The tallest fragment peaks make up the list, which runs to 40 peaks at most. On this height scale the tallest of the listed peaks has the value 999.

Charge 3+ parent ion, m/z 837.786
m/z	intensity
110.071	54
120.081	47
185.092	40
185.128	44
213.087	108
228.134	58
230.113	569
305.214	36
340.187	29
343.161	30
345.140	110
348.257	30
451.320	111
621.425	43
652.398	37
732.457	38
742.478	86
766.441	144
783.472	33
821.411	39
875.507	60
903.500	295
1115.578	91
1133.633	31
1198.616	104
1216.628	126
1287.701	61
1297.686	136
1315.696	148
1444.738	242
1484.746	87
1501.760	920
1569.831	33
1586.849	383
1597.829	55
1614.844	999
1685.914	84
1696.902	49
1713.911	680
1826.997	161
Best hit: (+304.21)-YALNHPDTVEGLVLINIDPN (confidence 0.99)
Modified residues: a TMTpro tag on the N-terminus
Theoretical neutral mass: 2510.3341 Da
Cleavages seen: 13 of 19
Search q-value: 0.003
Precursor neutral mass: 2510.336 Da
Termini: one end was not made by the enzyme
Residues whose order the peaks leave open: Y1-L3, P6-D7, I15-I17, P19-N20
Explained peaks: 110.071: imm H, 185.128: internal-AL, 213.087: y2-NH3, 228.134: internal-LN, 230.113: y2, 305.214: whole tag, 343.161: internal-NID, 345.140: y3, 652.398: b3, 766.441: b4, 875.507: a5, 903.500: b5, 1115.578: b7, 1198.616: b8-H2O, 1216.628: b8, 1287.701: a9, 1297.686: b9-H2O, 1315.696: b9, 1444.738: b10, 1484.746: b11-NH3, 1501.760: b11, 1586.849: a12, 1597.829: b12-NH3, 1614.844: b12, 1685.914: a13, 1713.911: b13, 1826.997: b14

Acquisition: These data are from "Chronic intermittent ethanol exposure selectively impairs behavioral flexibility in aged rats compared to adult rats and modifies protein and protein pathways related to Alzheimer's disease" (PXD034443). Species sampled: Rattus norvegicus. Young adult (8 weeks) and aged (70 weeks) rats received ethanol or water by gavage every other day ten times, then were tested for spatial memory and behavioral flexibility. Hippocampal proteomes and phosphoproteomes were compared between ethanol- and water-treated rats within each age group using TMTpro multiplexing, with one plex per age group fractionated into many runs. The digestion used trypsin. The data come from Q Exactive HF.